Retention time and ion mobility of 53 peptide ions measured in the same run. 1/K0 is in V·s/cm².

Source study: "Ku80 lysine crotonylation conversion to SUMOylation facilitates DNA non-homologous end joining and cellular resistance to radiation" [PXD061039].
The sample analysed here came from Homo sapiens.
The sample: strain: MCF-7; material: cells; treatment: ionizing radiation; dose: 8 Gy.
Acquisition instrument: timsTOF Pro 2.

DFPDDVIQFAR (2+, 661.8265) RT 64.6 min; 1/K0 = 0.962
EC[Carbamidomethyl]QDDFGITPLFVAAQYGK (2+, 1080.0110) RT 75.9 min; 1/K0 = 1.247
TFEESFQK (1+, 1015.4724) RT 13.5 min; 1/K0 = 1.127
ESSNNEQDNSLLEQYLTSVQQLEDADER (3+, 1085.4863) RT 81.7 min; 1/K0 = 1.073
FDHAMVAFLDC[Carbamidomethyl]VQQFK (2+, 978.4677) RT 70.2 min; 1/K0 = 1.179
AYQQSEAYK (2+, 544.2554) RT 2.1 min; 1/K0 = 0.884
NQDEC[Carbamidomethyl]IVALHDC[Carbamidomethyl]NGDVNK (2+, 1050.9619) RT 18.8 min; 1/K0 = 1.176
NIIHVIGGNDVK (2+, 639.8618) RT 20.8 min; 1/K0 = 0.955
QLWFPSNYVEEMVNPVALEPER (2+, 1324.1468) RT 83.9 min; 1/K0 = 1.338
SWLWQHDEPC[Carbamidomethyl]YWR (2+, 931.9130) RT 50.8 min; 1/K0 = 1.138
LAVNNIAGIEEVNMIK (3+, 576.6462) RT 60.0 min; 1/K0 = 0.882
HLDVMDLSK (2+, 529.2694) RT 23.2 min; 1/K0 = 0.883
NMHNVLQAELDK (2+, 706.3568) RT 23.3 min; 1/K0 = 1.004
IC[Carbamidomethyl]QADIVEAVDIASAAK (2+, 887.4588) RT 59.7 min; 1/K0 = 1.128
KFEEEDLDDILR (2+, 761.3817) RT 45.5 min; 1/K0 = 1.039
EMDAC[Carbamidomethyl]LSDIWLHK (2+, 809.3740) RT 51.1 min; 1/K0 = 1.088
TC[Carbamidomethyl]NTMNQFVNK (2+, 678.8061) RT 14.0 min; 1/K0 = 0.974
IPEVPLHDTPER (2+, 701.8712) RT 22.6 min; 1/K0 = 0.998
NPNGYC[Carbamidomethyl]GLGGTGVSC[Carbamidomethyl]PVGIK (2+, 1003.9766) RT 36.6 min; 1/K0 = 1.158
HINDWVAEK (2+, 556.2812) RT 10.8 min; 1/K0 = 0.900
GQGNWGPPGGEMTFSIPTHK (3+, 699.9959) RT 47.0 min; 1/K0 = 0.922
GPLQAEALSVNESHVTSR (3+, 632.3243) RT 26.2 min; 1/K0 = 0.922
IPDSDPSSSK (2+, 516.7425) RT 3.8 min; 1/K0 = 0.837
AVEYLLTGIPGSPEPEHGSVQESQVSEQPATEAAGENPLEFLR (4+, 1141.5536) RT 77.6 min; 1/K0 = 0.968
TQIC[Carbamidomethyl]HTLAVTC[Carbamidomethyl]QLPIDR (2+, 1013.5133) RT 40.2 min; 1/K0 = 1.195
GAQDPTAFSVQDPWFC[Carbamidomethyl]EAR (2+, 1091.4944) RT 62.9 min; 1/K0 = 1.212
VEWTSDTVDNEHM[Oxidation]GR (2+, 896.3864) RT 12.6 min; 1/K0 = 1.110
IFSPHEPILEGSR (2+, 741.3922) RT 28.2 min; 1/K0 = 1.026
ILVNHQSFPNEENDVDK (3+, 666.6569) RT 21.3 min; 1/K0 = 0.845
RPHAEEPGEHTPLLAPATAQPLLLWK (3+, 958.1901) RT 54.4 min; 1/K0 = 1.045
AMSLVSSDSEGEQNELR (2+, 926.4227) RT 28.0 min; 1/K0 = 1.138
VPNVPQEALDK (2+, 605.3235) RT 21.4 min; 1/K0 = 0.922
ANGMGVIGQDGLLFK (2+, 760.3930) RT 61.7 min; 1/K0 = 1.061
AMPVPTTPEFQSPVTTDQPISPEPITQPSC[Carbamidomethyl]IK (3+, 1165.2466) RT 67.1 min; 1/K0 = 1.125
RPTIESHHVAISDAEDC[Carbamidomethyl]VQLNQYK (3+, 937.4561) RT 26.7 min; 1/K0 = 1.015
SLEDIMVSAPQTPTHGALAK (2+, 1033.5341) RT 42.9 min; 1/K0 = 1.256
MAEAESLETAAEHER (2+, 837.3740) RT 19.2 min; 1/K0 = 1.116
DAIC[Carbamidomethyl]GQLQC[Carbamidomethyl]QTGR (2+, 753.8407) RT 15.6 min; 1/K0 = 1.003
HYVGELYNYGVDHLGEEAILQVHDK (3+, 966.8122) RT 54.7 min; 1/K0 = 1.154
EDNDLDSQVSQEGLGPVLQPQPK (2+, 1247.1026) RT 49.5 min; 1/K0 = 1.286
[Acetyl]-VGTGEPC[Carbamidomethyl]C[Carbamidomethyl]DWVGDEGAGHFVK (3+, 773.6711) RT 43.3 min; 1/K0 = 1.019
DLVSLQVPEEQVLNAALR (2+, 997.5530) RT 79.8 min; 1/K0 = 1.188
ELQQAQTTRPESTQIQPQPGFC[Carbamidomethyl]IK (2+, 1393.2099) RT 32.9 min; 1/K0 = 1.350
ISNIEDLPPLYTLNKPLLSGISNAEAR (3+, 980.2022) RT 76.3 min; 1/K0 = 1.119
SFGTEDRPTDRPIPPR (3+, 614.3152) RT 12.1 min; 1/K0 = 0.924
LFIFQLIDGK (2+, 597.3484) RT 79.5 min; 1/K0 = 0.927
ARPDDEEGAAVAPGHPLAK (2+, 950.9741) RT 9.0 min; 1/K0 = 1.126
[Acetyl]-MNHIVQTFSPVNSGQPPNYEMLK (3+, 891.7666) RT 70.0 min; 1/K0 = 1.014
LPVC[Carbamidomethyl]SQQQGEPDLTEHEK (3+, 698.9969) RT 16.9 min; 1/K0 = 0.895
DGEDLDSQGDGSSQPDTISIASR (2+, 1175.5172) RT 33.5 min; 1/K0 = 1.227
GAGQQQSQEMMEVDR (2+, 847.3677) RT 13.9 min; 1/K0 = 1.054
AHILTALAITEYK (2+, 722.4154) RT 41.6 min; 1/K0 = 1.044
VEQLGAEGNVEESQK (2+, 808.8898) RT 11.1 min; 1/K0 = 1.053